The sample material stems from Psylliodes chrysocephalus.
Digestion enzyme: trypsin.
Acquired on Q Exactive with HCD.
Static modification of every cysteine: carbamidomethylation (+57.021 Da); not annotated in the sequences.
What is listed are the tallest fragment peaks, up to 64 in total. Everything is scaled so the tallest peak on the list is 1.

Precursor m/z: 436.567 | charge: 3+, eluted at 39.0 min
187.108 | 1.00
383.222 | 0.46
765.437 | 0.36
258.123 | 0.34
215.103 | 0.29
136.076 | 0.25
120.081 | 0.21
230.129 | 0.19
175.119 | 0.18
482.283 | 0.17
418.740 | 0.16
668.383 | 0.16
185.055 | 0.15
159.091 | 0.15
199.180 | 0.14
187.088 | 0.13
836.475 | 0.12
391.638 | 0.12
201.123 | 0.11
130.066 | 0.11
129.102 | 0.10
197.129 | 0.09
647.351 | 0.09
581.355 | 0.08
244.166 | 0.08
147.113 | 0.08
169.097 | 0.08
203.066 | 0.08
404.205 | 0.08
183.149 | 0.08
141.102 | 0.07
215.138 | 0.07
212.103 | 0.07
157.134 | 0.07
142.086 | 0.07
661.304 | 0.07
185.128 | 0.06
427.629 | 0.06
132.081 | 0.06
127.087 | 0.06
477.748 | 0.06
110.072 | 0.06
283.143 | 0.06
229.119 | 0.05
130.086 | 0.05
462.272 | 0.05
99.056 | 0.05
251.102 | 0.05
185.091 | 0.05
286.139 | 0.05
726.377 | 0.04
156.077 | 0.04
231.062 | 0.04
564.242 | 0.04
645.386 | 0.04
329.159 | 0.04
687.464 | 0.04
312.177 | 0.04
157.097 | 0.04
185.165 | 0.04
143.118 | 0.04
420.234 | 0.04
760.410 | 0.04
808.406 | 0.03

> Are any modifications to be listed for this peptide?
Nope.

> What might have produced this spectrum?
1. DVAWAPSVGLHR: 0.99

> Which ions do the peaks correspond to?
175.119 (y1), 312.177 (y2), 482.283 (y4), 581.355 (y5), 668.383 (y6), 765.437 (y7), 383.222 (y7^2), 836.475 (y8), 418.740 (y8^2), 215.103 (b2), 286.139 (b3), 808.406 (b8-H2O), 187.108 (a2), 129.102 (internal VG-CO), 141.102 (internal AP-CO), 157.097 (internal VG), 169.097 (internal AP), 185.091 (internal PS), 230.129 (internal AW-CO), 258.123 (internal AW), 329.159 (internal AWA), 110.072 (immonium H), 159.091 (immonium W)

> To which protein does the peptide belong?
Protein SEC13 homolog (PSYICH_LOCUS279, A0A9P0G2V7), residues 214 to 225.